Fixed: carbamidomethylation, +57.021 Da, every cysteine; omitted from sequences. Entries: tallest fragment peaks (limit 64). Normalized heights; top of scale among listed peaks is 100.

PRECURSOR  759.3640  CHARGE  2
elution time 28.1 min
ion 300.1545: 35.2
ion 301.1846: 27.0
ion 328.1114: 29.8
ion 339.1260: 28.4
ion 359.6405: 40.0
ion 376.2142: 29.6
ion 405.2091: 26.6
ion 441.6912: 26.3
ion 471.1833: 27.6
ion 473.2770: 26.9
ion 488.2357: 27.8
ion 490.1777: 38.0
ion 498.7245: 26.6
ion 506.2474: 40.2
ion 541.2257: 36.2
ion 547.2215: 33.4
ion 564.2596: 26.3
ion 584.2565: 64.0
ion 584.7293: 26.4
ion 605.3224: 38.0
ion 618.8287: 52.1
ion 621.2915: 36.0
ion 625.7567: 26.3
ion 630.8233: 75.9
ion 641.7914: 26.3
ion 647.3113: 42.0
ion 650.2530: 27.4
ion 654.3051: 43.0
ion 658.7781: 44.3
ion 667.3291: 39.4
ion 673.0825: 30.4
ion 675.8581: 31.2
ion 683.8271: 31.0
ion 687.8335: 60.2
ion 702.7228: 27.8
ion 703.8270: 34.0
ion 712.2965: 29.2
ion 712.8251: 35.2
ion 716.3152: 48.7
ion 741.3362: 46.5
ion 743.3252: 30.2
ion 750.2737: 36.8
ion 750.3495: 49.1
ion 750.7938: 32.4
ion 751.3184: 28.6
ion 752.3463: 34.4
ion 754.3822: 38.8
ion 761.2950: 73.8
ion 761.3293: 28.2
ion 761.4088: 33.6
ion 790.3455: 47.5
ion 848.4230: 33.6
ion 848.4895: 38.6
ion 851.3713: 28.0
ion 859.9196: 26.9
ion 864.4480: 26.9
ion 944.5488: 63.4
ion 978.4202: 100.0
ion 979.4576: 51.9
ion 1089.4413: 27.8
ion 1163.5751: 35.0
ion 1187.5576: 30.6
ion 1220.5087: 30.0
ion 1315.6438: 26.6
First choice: PQEALDSTAVGGSASK
Conf.: 70%
Annotation: y6 at 506.2474, y7 +V at 605.3224, y10 +STA at 864.4480, y11 +D at 979.4576, y13 +AL at 1163.5751, b6 at 654.3051, b7 +S at 741.3362, y6-18 at 488.2357

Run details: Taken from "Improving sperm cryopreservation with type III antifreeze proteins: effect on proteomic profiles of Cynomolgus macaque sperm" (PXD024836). Sample details: organism: Macaca fascicularis; material: sperm. Enzyme: trypsin. Spectra were acquired on timsTOF Pro.